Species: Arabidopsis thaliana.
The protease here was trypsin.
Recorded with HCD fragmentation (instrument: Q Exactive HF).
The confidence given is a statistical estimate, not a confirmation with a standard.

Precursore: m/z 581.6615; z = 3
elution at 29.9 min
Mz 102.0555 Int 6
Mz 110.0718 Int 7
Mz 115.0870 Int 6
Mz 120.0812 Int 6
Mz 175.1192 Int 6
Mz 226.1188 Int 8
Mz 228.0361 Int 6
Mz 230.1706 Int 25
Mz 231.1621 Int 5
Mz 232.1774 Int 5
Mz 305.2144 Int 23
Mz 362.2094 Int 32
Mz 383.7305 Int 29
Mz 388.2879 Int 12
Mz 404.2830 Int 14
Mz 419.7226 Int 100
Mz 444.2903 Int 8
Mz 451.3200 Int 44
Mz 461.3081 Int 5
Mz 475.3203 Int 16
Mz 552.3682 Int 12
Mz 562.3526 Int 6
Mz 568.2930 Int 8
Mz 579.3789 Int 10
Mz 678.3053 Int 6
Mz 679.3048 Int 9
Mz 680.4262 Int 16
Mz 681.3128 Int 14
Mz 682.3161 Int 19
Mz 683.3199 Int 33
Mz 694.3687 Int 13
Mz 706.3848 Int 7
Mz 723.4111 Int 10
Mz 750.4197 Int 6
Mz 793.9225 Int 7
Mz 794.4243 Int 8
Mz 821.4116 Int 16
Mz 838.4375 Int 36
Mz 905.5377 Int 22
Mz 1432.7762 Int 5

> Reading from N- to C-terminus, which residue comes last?
K (lysine).

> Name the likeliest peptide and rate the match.
1) [TMTpro]-RFDDPQTQK[TMTpro], probability 99%

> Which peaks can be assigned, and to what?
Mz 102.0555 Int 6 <?>
Mz 110.0718 Int 7 <?>
Mz 115.0870 Int 6 <?>
Mz 120.0812 Int 6 <F immonium>
Mz 175.1192 Int 6 <?>
Mz 226.1188 Int 8 <int. PQ>
Mz 228.0361 Int 6 <?>
Mz 230.1706 Int 25 <?>
Mz 231.1621 Int 5 <b_1(2+)>
Mz 232.1774 Int 5 <?>
Mz 305.2144 Int 23 <tag ion>
Mz 362.2094 Int 32 <b_3(2+)>
Mz 383.7305 Int 29 <?>
Mz 388.2879 Int 12 <?>
Mz 404.2830 Int 14 <?>
Mz 419.7226 Int 100 <b_4(2+)>
Mz 444.2903 Int 8 <?>
Mz 451.3200 Int 44 <y_1>
Mz 461.3081 Int 5 <?>
Mz 475.3203 Int 16 <?>
Mz 552.3682 Int 12 <?>
Mz 562.3526 Int 6 <y_2-NH3>
Mz 568.2930 Int 8 <?>
Mz 579.3789 Int 10 <y_2>
Mz 678.3053 Int 6 <?>
Mz 679.3048 Int 9 <?>
Mz 680.4262 Int 16 <y_3>
Mz 681.3128 Int 14 <?>
Mz 682.3161 Int 19 <?>
Mz 683.3199 Int 33 <?>
Mz 694.3687 Int 13 <?>
Mz 706.3848 Int 7 <b_3-NH3>
Mz 723.4111 Int 10 <b_3>
Mz 750.4197 Int 6 <?>
Mz 793.9225 Int 7 <?>
Mz 794.4243 Int 8 <?>
Mz 821.4116 Int 16 <b_4-NH3>
Mz 838.4375 Int 36 <b_4>
Mz 905.5377 Int 22 <y_5>
Mz 1432.7762 Int 5 <?>